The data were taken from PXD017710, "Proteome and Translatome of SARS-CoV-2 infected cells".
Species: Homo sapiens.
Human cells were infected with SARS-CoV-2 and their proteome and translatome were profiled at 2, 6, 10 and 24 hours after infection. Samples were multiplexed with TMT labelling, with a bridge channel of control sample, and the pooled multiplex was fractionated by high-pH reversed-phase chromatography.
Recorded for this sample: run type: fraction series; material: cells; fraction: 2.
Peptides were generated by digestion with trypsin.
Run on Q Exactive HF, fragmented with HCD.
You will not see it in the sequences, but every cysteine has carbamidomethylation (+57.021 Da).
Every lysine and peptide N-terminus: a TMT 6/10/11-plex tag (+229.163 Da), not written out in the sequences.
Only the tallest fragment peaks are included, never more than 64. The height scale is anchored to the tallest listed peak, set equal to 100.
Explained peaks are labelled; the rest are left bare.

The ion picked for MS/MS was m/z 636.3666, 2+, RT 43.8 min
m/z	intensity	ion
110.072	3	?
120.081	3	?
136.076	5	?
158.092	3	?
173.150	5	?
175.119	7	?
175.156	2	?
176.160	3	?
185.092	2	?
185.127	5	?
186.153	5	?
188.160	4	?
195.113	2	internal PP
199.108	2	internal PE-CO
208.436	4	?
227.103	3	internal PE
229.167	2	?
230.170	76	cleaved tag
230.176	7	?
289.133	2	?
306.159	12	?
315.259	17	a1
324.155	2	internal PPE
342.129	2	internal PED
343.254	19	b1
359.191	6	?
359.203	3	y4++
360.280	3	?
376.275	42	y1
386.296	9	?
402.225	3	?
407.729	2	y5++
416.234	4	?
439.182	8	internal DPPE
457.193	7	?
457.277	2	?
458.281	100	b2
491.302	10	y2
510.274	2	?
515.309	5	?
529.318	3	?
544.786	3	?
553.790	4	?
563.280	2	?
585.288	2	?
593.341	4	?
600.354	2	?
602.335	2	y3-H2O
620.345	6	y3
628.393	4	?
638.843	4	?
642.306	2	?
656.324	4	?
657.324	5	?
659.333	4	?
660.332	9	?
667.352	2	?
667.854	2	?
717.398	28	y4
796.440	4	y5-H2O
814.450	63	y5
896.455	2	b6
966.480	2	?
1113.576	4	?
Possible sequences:
- LDPPEDK	0.99
Mods: only the fixed ones; Formula: C51[13C]8H96N10[15N]2O18; Monoisotopic mass: 1270.7175 Da; Precursor mass error: +0.9 ppm; Backbone bonds with an ion: 6 of 6; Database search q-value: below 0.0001; From protein: Pre-mRNA-splicing factor RBM22 (RBM22, Q9NW64); Position in protein: 223-229; Taxon: Homo sapiens; Precursor neutral mass: 1270.719 Da